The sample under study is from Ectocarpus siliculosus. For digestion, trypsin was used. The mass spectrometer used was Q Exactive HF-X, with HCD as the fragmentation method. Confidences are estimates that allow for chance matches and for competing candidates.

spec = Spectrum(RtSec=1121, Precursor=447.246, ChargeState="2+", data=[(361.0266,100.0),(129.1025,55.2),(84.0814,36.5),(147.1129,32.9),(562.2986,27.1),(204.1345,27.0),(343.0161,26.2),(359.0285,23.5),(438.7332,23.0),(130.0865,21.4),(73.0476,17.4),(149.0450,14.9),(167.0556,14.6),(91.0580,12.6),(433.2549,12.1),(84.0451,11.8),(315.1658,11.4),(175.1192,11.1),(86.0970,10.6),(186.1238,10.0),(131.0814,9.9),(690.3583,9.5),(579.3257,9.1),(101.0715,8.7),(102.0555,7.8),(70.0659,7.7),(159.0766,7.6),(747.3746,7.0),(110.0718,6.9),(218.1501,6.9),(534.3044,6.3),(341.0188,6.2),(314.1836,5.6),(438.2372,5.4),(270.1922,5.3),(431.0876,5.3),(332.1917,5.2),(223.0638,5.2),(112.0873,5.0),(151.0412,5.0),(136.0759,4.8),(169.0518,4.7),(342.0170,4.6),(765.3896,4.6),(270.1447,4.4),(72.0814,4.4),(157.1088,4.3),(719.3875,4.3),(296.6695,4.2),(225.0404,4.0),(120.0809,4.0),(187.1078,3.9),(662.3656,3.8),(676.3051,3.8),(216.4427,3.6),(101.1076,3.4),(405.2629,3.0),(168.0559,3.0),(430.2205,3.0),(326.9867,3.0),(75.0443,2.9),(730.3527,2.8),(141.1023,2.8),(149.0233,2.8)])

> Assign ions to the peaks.
84.0451 immonium E-18; 84.0814 immonium K-17; 86.0970 immonium L/I; 101.0715 immonium Q; 101.1076 immonium K; 102.0555 immonium E; 112.0873 immonium R-17; 129.1025 y1-18; 130.0865 y1-17; 136.0759 immonium Y; 147.1129 y1; 186.1238 y2-18; 187.1078 y2-17; 204.1345 y2; 270.1922 b2; 314.1836 y3-18; 315.1658 y3-17; 332.1917 y3; 405.2629 a3; 433.2549 b3; 438.2372 precursor-18^2+; 438.7332 precursor-17^2+; 534.3044 a4; 562.2986 b4; 662.3656 a5; 690.3583 b5; 719.3875 a6; 730.3527 b6-17; 747.3746 b6

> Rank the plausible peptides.
1. RLYEQGK - 0.99

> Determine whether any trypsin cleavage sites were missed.
missed=1; after R1.

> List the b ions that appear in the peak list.
b2, b3, b4, b5 and b6.

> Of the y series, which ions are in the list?
y1, y2 and y3.

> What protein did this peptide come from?
Acetohydroxy-acid reductoisomerase (Esi_0021_0135, D7FQZ4), residues 240 to 246.